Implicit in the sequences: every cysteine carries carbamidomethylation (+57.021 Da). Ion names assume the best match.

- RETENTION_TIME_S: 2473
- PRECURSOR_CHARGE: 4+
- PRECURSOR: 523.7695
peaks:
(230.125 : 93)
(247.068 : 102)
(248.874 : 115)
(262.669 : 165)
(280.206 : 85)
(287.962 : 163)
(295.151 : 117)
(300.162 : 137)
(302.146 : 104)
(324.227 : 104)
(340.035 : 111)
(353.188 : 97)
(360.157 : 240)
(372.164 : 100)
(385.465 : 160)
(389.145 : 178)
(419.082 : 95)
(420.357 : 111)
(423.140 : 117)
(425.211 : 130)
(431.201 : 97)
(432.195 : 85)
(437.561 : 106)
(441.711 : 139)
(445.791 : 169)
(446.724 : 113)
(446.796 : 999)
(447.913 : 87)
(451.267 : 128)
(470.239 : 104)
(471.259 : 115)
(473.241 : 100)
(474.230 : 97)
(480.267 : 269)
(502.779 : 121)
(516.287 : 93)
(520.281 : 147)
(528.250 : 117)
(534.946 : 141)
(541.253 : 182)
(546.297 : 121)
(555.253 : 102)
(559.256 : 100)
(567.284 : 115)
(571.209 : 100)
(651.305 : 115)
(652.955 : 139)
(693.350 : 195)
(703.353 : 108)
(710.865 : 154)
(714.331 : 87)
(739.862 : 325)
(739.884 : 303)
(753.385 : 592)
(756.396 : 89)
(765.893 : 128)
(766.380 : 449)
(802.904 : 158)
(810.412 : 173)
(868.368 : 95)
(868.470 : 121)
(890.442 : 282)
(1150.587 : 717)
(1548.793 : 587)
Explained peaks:
y4	480.267
y6	753.385
y7	890.442
y9	1150.587
y12²⁺	710.865
y14	1548.793
y15²⁺	810.412
b3	360.157
b4	473.241
y2-NH3	295.151
y9-NH3²⁺	567.284
y14-NH3²⁺	766.380
Suggested sequence: LMDLAAGNGVFLHCLPAHR (confidence 90%)
Mods: only the fixed ones; Calculated mass: 2091.0506 Da; Explained intensity: 34%; Bond coverage: 8 of 18; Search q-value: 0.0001; Protein match: Ornithine carbamoyltransferase (argF, Q9A653); Protein positions: 254-272; Measured neutral mass: 2091.049 Da

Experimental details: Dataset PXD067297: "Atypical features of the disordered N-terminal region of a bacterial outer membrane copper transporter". This sample is of Caulobacter vibrioides NA1000 origin. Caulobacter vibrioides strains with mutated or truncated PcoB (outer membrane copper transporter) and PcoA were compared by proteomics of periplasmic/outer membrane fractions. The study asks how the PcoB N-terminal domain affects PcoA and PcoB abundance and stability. Experimental condition: strain: NA1000; medium: PYE. Protease for the digest: trypsin. Data acquired on timsTOF Pro.